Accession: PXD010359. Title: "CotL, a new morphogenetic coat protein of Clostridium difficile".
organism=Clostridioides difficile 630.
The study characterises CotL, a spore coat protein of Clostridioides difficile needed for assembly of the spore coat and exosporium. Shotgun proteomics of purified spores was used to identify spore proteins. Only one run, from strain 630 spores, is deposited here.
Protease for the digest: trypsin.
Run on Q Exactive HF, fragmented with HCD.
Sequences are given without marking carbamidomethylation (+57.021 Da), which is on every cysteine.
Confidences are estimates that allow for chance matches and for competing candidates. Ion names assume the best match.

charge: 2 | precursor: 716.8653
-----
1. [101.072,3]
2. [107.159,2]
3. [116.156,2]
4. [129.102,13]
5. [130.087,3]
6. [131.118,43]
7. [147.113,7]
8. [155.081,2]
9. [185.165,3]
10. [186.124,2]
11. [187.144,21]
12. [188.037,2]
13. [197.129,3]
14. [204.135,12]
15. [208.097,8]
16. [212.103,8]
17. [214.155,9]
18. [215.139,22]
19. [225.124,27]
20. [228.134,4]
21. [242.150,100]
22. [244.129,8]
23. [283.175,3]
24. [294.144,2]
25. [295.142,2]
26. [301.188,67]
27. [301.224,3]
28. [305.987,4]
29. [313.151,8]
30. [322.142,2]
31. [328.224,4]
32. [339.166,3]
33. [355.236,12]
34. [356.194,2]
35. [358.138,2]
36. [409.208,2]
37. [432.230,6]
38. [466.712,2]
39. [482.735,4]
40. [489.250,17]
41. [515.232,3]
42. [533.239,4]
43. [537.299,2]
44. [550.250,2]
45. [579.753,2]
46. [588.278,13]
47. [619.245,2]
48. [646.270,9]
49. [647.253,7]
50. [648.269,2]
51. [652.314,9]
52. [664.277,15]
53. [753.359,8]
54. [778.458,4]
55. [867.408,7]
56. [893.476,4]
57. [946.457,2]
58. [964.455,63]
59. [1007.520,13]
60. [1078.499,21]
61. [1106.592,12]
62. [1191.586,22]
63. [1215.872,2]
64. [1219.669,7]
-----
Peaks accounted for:
ion	m/z
immonium Q	101.07
y1-H2O+	129.10
y1-NH3+	130.09
y1+	147.11
int(PG)	155.08
y2-H2O+	186.12
y2+	204.14
int(NP)	212.10
a2+	214.16
b2-NH3+	225.12
int(LN)	228.13
b2+	242.15
y3-H2O+	283.18
int(PNT-H2O)	295.14
y3+	301.19
int(PNT)	313.15
int(TYG)	322.14
b3+	355.24
int(QLN)	356.19
y4+	432.23
y9++	482.74
y5+	489.25
int(PNTYG)	533.24
y6+	652.31
int(PNTYGM)	664.28
y7+	753.36
y8+	867.41
y9-H2O+	946.46
y9+	964.46
y10+	1078.50
y11+	1191.59
Interpretation: LQLNPNTYGMPGK (very high)
Mods: none
Chemical formula: C63H101N17O19S
Calculated mass: 1431.7180 Da
Matched intensity: 68%
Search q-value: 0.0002
Measured neutral mass: 1431.716 Da
Probable co-eluting peptide: TIIVNDGAIKFDK, 2+, precursor 717.40. Ions: b2+ 215.14, b3+ 328.22, y3+ 409.21, y8+ 893.48, y9+ 1007.52, y10+ 1106.59, y11+ 1219.67